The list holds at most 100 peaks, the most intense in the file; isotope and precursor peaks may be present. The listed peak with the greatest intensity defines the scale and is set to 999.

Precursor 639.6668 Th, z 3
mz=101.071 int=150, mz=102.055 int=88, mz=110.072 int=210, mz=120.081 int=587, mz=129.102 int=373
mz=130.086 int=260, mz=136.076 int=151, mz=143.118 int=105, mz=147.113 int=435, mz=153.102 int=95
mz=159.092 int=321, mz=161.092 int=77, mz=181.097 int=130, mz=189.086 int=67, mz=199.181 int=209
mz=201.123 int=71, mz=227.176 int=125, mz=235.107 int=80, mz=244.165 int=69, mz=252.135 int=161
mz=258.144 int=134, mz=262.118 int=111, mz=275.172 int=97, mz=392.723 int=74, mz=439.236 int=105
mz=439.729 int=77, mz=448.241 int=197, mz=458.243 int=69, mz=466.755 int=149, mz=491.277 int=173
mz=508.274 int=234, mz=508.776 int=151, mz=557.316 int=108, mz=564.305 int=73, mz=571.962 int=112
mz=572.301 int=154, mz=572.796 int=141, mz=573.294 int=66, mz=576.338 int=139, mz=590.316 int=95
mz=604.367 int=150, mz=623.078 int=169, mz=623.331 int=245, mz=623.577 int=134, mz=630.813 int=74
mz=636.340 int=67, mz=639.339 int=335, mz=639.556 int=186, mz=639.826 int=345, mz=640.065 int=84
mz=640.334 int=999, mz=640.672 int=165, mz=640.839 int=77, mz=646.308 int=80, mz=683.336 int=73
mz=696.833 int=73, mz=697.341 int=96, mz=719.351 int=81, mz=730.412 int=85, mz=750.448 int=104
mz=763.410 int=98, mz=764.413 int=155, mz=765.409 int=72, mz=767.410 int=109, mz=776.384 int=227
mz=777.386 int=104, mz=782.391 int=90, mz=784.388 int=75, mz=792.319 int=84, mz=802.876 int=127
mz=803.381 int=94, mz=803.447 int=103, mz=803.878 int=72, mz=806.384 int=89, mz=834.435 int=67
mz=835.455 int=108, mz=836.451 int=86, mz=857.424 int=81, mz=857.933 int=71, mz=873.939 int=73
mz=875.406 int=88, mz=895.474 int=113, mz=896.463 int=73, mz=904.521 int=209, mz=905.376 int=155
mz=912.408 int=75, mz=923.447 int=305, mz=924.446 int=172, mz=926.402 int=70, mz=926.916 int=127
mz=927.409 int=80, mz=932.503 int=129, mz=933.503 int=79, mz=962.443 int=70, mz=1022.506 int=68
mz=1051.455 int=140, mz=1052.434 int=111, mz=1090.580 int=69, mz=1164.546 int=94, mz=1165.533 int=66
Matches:
1. QGRPTINQVFGEGTDAVK (probable, 90%)
Modifications: none
Chemical formula: C82H133N25O28
Calculated mass: 1915.9752 Da
Share of listed intensity explained: 28%
Backbone bonds with an ion: 8 of 17
From protein: Rho guanine nucleotide exchange factor TIAM1 (Tiam1, Q60610)
Residues: 707-724
Organism: Mus musculus
Precursor neutral mass: 1915.979 Da
Fragment ions: 101.07 (a(1)), 102.06 (imm(E)), 120.08 (imm(F)), 129.10 (y(1)-H2O), 130.09 (y(1)-NH3), 147.11 (y(1)), 258.14 (y(5)-H2O++), 439.24 (b(4)), 439.73 (b(8)-NH3++), 448.24 (b(8)++), 572.30 (y(6)-H2O), 590.32 (y(6)), 636.34 (b(6)-NH3), 719.35 (y(7)), 767.41 (b(7)), 776.38 (y(8)), 777.39 (y(8) M+1), 895.47 (b(8)), 923.45 (y(9)), 924.45 (y(9) M+1), 1022.51 (y(10))

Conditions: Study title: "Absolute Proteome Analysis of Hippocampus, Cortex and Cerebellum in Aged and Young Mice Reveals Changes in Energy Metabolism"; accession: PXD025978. In terms of species, the sample is from Mus musculus. The sample: strain: C57BL/10J; extract: SDS lysate, MED FASP LysC and trypsin digest. The sample was digested using trypsin. Spectra were recorded on Q Exactive HF using HCD fragmentation.